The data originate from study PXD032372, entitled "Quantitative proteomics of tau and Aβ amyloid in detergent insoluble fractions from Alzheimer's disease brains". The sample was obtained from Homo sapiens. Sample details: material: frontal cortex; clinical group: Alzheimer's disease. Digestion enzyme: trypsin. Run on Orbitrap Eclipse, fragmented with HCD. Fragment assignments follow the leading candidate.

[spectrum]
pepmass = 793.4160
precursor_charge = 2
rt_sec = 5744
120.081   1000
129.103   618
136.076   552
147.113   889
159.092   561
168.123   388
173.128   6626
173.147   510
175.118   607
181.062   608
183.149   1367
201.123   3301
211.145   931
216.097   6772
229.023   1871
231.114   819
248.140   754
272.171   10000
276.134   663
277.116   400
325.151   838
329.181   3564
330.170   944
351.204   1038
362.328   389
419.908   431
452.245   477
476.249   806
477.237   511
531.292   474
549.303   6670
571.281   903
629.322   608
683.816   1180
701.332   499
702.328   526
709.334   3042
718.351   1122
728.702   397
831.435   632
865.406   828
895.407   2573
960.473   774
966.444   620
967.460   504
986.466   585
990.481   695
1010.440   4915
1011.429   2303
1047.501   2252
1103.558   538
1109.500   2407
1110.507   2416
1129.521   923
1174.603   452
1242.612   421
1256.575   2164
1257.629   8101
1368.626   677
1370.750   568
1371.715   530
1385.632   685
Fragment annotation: y_1 (175.12) | y_2 (272.17) | y_5 (571.28) | y_6 (718.35) | y_7 (831.44) | y_8 (960.47) | y_9 (1047.50) | y_11 (1257.63) | y_11^2 (629.32) | b_2 (216.10) | b_3 (329.18) | y_6-NH3 (701.33) | imm(F) (120.08)
Sequence: SQLPISELFSPDPR - 0.99
Modifications: none
Chemical formula: C71H112N18O23
Explained intensity: 37%
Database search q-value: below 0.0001
Source protein: Kinase non-catalytic C-lobe domain-containing protein 1 (KNDC1, Q76NI1)
Location: 329-342
Species: Homo sapiens
Precursor neutral mass: 1584.817 Da
Likely co-fragmented peptide: SIQFVDWC(+57.02)PTGFK/2 at m/z 792.88, with y_1 (147.11) | b_2 (201.12) | y_3 (351.20) | b_4 (476.25) | y_5 (549.30) | y_6 (709.33) | y_7 (895.41) | y_8 (1010.44) | y_9 (1109.50) | y_10 (1256.58)